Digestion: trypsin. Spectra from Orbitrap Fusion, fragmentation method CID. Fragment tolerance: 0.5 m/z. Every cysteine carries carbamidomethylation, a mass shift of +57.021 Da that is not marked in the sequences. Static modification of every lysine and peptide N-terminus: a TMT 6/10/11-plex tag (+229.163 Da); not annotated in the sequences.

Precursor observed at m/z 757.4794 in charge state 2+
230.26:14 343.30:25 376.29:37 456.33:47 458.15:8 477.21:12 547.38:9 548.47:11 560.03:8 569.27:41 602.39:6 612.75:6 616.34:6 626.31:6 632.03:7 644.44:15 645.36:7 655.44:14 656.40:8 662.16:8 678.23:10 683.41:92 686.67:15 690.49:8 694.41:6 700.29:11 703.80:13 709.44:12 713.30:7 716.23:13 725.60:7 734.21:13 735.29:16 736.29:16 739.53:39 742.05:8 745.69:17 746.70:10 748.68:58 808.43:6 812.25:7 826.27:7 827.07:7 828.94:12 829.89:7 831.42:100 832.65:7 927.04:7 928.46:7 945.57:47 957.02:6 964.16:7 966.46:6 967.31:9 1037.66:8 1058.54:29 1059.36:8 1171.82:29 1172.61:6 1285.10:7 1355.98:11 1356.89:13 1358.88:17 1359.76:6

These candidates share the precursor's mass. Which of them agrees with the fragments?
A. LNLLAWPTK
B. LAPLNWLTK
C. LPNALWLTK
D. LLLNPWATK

Answer D: LLLNPWATK. Matched b and y ions stand at 7 for A, 5 for B, 5 for C and 14 for D.

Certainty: near certain, 99%
Ion assignments:
831.42 → y5
683.41 → b4
748.68 → precursor-H2O(2+)
456.33 → b2
945.57 → y6
569.27 → b3
376.29 → y1
1058.54 → y7
1171.82 → y8
343.30 → b1
655.44 → a4
734.21 → y4
477.21 → y2
548.47 → y3
1037.66 → b7
1059.36 → y7 13C
928.46 → y6-NH3
966.46 → b6